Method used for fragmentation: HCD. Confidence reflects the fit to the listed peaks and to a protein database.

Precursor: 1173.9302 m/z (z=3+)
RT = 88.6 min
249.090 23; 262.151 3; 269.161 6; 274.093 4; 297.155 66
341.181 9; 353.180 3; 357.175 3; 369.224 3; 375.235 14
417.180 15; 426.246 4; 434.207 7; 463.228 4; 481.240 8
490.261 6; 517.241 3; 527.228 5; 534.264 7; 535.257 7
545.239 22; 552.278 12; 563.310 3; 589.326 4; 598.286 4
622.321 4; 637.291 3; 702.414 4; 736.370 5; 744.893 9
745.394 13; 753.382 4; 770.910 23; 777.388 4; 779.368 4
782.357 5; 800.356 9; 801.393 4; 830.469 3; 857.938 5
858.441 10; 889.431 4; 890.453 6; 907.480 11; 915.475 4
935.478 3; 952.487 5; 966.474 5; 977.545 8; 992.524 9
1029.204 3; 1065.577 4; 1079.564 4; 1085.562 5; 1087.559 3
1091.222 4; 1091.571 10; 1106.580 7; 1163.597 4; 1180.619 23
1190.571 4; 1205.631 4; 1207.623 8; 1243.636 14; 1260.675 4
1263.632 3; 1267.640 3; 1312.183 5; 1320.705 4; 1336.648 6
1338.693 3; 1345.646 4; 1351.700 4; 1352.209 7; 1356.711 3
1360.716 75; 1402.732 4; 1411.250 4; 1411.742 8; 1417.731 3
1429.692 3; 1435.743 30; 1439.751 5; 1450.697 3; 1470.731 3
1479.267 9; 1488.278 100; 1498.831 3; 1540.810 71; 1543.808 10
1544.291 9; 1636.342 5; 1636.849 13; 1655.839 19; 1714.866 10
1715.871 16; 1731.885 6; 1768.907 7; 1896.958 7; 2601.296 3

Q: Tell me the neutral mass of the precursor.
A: 3518.769 Da = 3 × (m/z − 1.00728).

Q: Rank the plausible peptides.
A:
1) TM[Oxidation]PAQPGTPPLSSTQLQIDPSLHEFQLVDLSR (confidence 0.99)

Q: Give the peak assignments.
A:
b2: 249.090
y2: 262.151
int PAQ: 297.155
b4-CH4SO: 353.180
int QID: 357.175
y3: 375.235
b4: 417.180
b5-CH4SO: 481.240
y4: 490.261
a5: 517.241
b5-H2O: 527.228
b5: 545.239
int PAQPGT: 552.278
y5: 589.326
y10++: 622.321
y6: 702.414
y13++: 770.910
b8-H2O: 782.357
b8: 800.356
y7: 830.469
y8: 977.545
y9: 1106.580
y20++: 1163.597
b23++: 1207.623
y10: 1243.636
b24-NH3++: 1263.632
y23++: 1312.183
b25-H2O++: 1336.648
y11-H2O: 1338.693
b25++: 1345.646
y24-H2O++: 1351.700
y24-NH3++: 1352.209
y11: 1356.711
y24++: 1360.716
y25-NH3++: 1402.732
y25++: 1411.250
y25++ isotope: 1411.742
y26++: 1439.751
y27-H2O++: 1479.267
y27++: 1488.278
y13: 1540.810
y28-NH3++: 1543.808
y30++: 1636.342
y30++ isotope: 1636.849
y14: 1655.839
y15: 1768.907
y16: 1896.958